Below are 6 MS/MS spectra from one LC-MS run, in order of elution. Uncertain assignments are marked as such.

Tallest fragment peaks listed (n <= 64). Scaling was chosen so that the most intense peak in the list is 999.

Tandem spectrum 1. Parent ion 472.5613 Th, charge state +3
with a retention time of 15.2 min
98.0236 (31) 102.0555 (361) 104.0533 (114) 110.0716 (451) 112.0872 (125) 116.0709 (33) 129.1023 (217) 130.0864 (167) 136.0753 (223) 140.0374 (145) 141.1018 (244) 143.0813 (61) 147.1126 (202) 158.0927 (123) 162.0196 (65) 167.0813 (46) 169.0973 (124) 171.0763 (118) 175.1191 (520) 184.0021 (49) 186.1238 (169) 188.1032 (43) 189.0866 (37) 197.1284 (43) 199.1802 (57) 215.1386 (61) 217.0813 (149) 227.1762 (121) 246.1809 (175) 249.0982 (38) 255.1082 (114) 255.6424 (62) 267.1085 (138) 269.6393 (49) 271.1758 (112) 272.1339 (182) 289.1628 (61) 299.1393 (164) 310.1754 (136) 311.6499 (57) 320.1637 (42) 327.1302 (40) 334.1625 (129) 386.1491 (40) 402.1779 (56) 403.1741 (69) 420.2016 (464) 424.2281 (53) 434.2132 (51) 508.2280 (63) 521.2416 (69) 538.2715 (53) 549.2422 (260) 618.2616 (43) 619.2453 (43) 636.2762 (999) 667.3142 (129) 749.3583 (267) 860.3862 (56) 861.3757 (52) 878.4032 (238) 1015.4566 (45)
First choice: [Carbamidomethyl]-NTKHEISEMNR, probability 65% or NTK[Carbamidomethyl]HEISEMNR, probability 10% or something unlisted, probability 25%
The fragments leave the site open.
What each peak is, taking the likeliest candidate: [(102.0555, "imm E"), (104.0533, "imm M"), (110.0716, "imm H"), (112.0872, "imm R-NH3"), (158.0927, "y1-NH3"), (175.1191, "y1"), (189.0866, "int(SE-CO)"), (217.0813, "int(SE)"), (249.0982, "int(HE-H2O)"), (255.1082, "b2-H2O"), (267.1085, "int(HE)"), (269.6393, "b4^2"), (272.1339, "y2-NH3"), (289.1628, "y2"), (334.1625, "b5^2"), (403.1741, "y3-NH3"), (420.2016, "y3"), (434.2132, "b7^2"), (508.2280, "y8^2"), (521.2416, "b4-NH3"), (538.2715, "b4"), (549.2422, "y4"), (618.2616, "y5-H2O"), (619.2453, "y5-NH3"), (636.2762, "y5"), (667.3142, "b5"), (749.3583, "y6"), (860.3862, "y7-H2O"), (861.3757, "y7-NH3"), (878.4032, "y7"), (1015.4566, "y8")]

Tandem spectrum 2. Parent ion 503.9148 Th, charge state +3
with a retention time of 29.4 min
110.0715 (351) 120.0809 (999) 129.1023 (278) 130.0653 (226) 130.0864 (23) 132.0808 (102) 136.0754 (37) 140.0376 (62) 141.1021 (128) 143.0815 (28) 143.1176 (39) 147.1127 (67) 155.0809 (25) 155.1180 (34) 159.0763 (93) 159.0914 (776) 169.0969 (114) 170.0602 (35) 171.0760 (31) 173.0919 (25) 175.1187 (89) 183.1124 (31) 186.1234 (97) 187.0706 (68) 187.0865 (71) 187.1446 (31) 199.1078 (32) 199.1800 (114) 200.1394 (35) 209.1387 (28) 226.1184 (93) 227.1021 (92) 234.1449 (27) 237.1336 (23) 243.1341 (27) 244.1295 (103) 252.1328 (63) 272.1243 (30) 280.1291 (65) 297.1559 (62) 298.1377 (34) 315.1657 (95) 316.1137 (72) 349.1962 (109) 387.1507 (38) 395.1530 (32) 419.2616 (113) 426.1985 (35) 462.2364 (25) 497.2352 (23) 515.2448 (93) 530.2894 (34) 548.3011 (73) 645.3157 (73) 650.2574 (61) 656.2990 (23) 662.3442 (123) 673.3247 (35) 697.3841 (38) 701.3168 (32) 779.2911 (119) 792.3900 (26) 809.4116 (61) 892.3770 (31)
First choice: KDAEAWFNEK[Carbamidomethyl]SK, probability 75% or something unlisted, probability 25%
What each peak is: [(120.0809, "imm F"), (129.1023, "y1-H2O"), (130.0864, "y1-NH3"), (147.1127, "y1"), (159.0763, "int(DA-CO)"), (159.0914, "imm W"), (187.0706, "int(DA)"), (226.1184, "b2-H2O"), (227.1021, "b2-NH3"), (234.1449, "y2"), (244.1295, "b2"), (272.1243, "int(AEA)"), (297.1559, "b3-H2O"), (298.1377, "b3-NH3"), (315.1657, "b3"), (316.1137, "int(DAE)"), (387.1507, "int(DAEA)"), (419.2616, "y3"), (426.1985, "b4-H2O"), (497.2352, "b5-H2O"), (515.2448, "b5"), (530.2894, "y4-H2O"), (548.3011, "y4"), (645.3157, "y5-NH3"), (662.3442, "y5"), (673.3247, "a6"), (701.3168, "b6"), (792.3900, "y6-NH3"), (809.4116, "y6")]

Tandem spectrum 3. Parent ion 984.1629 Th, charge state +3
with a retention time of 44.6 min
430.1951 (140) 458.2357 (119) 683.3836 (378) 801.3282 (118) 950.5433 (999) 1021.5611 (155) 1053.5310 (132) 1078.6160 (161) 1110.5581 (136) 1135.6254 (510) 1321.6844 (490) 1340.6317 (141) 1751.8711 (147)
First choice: GPTGPIGPP[Oxidation]GP[Oxidation]AGQP[Oxidation]GDKGEGGAPGLP[Oxidation]GIAGPR, probability 5% or GP[Oxidation]TGPIGPP[Oxidation]GPAGQP[Oxidation]GDKGEGGAPGLP[Oxidation]GIAGPR, probability 5% or GPTGP[Oxidation]IGPP[Oxidation]GPAGQP[Oxidation]GDKGEGGAPGLP[Oxidation]GIAGPR, probability 5% or GPTGPIGP[Oxidation]P[Oxidation]GPAGQP[Oxidation]GDKGEGGAPGLP[Oxidation]GIAGPR, probability 5% or something unlisted, probability 80%
The fragments leave the site open.
What each peak is, taking the likeliest candidate: [(430.1951, "int(DKGE)"), (683.3836, "y7"), (950.5433, "y10"), (1078.6160, "y12"), (1135.6254, "y13"), (1321.6844, "y15")]

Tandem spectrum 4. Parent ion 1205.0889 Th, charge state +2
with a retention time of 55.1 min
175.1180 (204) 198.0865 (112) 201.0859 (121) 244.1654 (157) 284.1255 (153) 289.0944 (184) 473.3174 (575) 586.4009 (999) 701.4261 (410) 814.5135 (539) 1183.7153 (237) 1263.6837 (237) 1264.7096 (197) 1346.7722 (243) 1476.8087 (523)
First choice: AETEC[Carbamidomethyl]QNTEYQQLLDIK[Carbamidomethyl]IR, probability 40% or something unlisted, probability 60%
What each peak is: [(175.1180, "y1"), (201.0859, "b2"), (284.1255, "b3-H2O"), (289.0944, "int(C[Carbamidomethyl]Q)"), (473.3174, "y3"), (586.4009, "y4"), (701.4261, "y5"), (814.5135, "y6"), (1183.7153, "y9"), (1346.7722, "y10")]

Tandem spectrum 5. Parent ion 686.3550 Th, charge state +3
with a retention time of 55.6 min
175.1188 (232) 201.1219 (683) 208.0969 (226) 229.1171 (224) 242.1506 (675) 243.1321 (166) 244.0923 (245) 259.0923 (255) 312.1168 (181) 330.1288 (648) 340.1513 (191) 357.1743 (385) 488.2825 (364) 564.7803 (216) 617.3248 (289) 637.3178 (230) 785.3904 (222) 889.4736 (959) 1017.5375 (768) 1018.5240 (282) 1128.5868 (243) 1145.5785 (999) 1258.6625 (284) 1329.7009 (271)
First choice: LQDLEEALQQSK[Carbamidomethyl]EELAR, probability 75% or something unlisted, probability 25%
What each peak is: [(175.1188, "y1"), (201.1219, "int(DL-CO)"), (229.1171, "int(DL)"), (242.1506, "b2"), (243.1321, "int(LE)"), (244.0923, "int(QD)"), (259.0923, "int(EE)"), (312.1168, "int(EEA-H2O)"), (330.1288, "int(EEA)"), (340.1513, "b3-NH3"), (357.1743, "b3"), (488.2825, "y4"), (564.7803, "y9-NH3^2"), (617.3248, "y5"), (785.3904, "b13^2"), (889.4736, "y7"), (1017.5375, "y8"), (1128.5868, "y9-NH3"), (1145.5785, "y9"), (1258.6625, "y10"), (1329.7009, "y11")]

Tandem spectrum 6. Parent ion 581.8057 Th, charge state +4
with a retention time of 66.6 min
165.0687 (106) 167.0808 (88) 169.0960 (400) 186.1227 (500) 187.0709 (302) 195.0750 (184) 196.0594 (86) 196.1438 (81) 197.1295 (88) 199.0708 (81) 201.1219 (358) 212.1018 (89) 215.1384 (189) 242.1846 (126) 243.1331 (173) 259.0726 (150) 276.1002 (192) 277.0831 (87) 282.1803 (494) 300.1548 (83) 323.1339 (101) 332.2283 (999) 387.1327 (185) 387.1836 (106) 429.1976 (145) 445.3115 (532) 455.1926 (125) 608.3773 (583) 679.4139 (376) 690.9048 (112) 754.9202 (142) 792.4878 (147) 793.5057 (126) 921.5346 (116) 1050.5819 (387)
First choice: ADLEM[Oxidation]QIESLKEELAYLK[Carbamidomethyl]K, probability 65% or ADLEM[Oxidation]QIESLKEELAYLKK[Carbamidomethyl], probability 10% or something unlisted, probability 25%
The fragments leave the site open.
What each peak is, taking the likeliest candidate: [(187.0709, "b2"), (201.1219, "int(SL)"), (215.1384, "int(LE-CO)"), (242.1846, "int(LK)"), (243.1331, "int(LE)"), (259.0726, "int(EM[Oxidation]-H2O)"), (276.1002, "int(M[Oxidation]Q)"), (277.0831, "int(EM[Oxidation])"), (300.1548, "b3"), (332.2283, "y2"), (387.1836, "int(KEE)"), (429.1976, "b4"), (445.3115, "y3"), (608.3773, "y4"), (679.4139, "y5"), (792.4878, "y6"), (921.5346, "y7"), (1050.5819, "y8")]

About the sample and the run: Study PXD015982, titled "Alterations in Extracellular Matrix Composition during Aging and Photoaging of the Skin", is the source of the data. The analysed material came from Homo sapiens. Cryo-milled skin was extracted step-wise into a cellular fraction (NaCl/CHAPS), a soluble ECM fraction (chaotrope) and an insoluble ECM fraction (CNBr digest). Each fraction was digested by FASP with trypsin and analysed by nanoLC C18 120-min gradient on an LTQ Orbitrap Velos with top-20 CID. Conditions of this sample: material: skin, forearm (sun-exposed). The digestion used trypsin. The data come from LTQ Orbitrap Velos.